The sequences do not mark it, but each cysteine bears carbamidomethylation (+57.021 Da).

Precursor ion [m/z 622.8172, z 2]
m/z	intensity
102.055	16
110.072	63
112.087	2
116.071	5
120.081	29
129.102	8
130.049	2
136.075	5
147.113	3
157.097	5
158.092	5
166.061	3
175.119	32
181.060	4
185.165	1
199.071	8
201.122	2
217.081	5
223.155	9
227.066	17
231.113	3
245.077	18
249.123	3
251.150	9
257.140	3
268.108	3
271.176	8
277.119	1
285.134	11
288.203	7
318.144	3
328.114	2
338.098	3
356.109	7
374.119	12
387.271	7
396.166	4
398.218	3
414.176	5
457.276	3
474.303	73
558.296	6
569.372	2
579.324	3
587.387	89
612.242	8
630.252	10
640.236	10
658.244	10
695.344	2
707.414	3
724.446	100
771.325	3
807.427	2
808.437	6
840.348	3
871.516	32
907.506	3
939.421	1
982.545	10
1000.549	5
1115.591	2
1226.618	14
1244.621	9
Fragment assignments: y1+ +R (175.119), y2+ +I (288.203), y3+ +V (387.271), y4+ +S (474.303), y5+ +I (587.387), y6+ +H (724.446), y7+ +F (871.516), y8+ +E (1000.549), y9+ +D (1115.591), y9++ (558.296), b2+ +ED (245.077), b3+ +E (374.119), b5+ +FH (658.244), b6+ +I (771.325), y1-NH3+ (158.092), y2-NH3+ (271.176), y4-NH3+ (457.276), y5-H2O+ (569.372), y6-NH3+ (707.414), y8-H2O+ (982.545), b2-H2O+ (227.066), b3-H2O+ (356.109), b5-H2O+ (640.236), b7-H2O+ (840.348), b8-H2O+ (939.421), a1+ (102.055), a2+ (217.081), a5+ (630.252), parent+ (1244.621), int. IS (201.122), int. HI-CO (223.155), int. EF-CO (249.123), int. HI (251.150), int. FH-CO (257.140), int. EF (277.119), int. FH (285.134), int. EFH-H2O (396.166), int. FHI (398.218), int. EFH (414.176), imm. H (110.072), imm. R-NH3 (112.087), imm. F (120.081)
Peptide candidates:
  EDEFHISVIR: almost certain
Mods: none | Calculated monoisotopic mass: 1243.6197 Da | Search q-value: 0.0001 | Observed mass: 1243.620 Da | Order not fixed by the main ion series: none

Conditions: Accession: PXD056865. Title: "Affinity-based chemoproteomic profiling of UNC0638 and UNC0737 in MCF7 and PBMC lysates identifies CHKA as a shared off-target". Source organism: Homo sapiens. Sample conditions: strain: MCF7; material: whole cell lysate; extract: affinity pull-down on immobilised UNC0965 (biotinylated UNC0638). The protease used was trypsin. Tandem mass spectra were obtained on Q Exactive. The peak lists were processed by MaxQuant, which moves fragments of known charge to their 1+ m/z.